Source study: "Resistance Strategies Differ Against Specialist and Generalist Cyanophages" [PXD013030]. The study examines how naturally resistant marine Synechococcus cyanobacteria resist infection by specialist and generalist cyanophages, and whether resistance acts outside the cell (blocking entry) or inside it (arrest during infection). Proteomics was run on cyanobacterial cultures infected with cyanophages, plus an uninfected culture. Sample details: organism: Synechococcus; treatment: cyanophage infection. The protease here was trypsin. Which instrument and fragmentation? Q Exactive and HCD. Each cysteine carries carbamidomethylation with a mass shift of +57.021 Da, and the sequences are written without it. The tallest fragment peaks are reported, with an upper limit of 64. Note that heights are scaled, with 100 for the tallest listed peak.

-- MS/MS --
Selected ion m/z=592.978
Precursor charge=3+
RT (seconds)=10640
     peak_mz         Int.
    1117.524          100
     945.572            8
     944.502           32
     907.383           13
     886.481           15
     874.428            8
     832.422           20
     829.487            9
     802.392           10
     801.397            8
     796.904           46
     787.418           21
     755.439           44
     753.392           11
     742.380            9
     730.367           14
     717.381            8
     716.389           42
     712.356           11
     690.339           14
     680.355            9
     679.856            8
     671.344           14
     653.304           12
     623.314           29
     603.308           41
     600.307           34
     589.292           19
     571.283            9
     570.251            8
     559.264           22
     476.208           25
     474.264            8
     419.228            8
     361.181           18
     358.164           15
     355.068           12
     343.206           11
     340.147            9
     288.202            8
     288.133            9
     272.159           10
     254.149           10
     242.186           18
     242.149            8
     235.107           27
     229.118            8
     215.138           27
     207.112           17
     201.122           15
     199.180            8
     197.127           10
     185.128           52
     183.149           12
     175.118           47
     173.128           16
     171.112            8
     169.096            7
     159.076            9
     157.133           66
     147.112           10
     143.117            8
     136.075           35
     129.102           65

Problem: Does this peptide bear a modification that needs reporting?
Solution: The answer is no.

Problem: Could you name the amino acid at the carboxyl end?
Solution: Arginine, R.

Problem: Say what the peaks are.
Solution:
y1	175.118
y3	361.181
y4	476.208
y5	589.292
y6	690.339
y8	907.383
y10	1117.524
y10²⁺	559.264
y11²⁺	623.314
y12²⁺	679.856
y13²⁺	753.392
y14²⁺	796.904
y15²⁺	832.422
b2	185.128
b3	272.159
b4	419.228
y5-H2O	571.283
y12-NH3²⁺	671.344
b3-H2O	254.149
a2	157.133
int(LG-CO)	143.117
int(AS)	159.076
int(LG)	171.112
int(TL-H2O)	197.127
int(LD-CO)	201.122
int(SF-CO)	207.112
int(TL)	215.138
int(LD)	229.118
int(SF)	235.107
int(LK)	242.186
y12²⁺ iso1	680.355

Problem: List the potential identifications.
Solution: LASFLKPLGCTLDADR
Certainty: 0.99

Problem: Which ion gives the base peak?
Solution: The ion at m/z 1117.524 is y10, corresponding to the last 10 residues (PLGCTLDADR), charge 1+.